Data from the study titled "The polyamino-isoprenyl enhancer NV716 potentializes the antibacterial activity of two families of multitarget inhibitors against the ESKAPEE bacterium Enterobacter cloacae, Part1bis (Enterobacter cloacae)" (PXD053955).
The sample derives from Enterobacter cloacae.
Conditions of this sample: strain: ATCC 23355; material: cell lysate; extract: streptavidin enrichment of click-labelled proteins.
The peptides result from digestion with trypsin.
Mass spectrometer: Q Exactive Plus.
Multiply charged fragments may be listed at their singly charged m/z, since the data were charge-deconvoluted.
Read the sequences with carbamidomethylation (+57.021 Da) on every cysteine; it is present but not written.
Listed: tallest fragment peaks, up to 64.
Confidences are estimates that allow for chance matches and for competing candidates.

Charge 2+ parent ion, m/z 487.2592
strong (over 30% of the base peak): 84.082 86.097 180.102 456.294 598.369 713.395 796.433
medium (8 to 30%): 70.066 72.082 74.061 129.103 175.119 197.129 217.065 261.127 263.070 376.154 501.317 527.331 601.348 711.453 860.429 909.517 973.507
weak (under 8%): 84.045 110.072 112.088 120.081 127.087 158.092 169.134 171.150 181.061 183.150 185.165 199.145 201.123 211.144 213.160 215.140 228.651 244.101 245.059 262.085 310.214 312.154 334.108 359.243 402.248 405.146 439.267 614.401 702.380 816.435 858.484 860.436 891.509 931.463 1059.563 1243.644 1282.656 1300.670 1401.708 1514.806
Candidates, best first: {"IM[+15.9949]DAAPALR": 0.99}
Modified residues: oxidation on M2
Elemental formula: C41H72N12O13S
Error: -2.5 ppm
Bond coverage: 7 of 8
Precursor neutral mass: 972.504 Da
Order not fixed by the main ion series: A7-L8
Peak annotations: 175.119 = y1 +R, 359.243 = y3 +AL, 456.294 = y4 +P, 228.651 = y4++, 527.331 = y5 +A, 598.369 = y6 +A, 713.395 = y7 +D, 860.429 = y8 +M[+15.9949], 261.127 = b2 +IM[+15.9949], 376.154 = b3 +D, 158.092 = y1-NH3, 439.267 = y4-NH3, 796.433 = y8-CH4SO, 197.129 = b2-CH4SO, 312.154 = b3-CH4SO, 263.070 = internal-M[+15.9949]D, 334.108 = internal-M[+15.9949]DA, 405.146 = internal-M[+15.9949]DAA, 70.066 = immonium P, 86.097 = immonium L/I, 112.088 = immonium R-NH3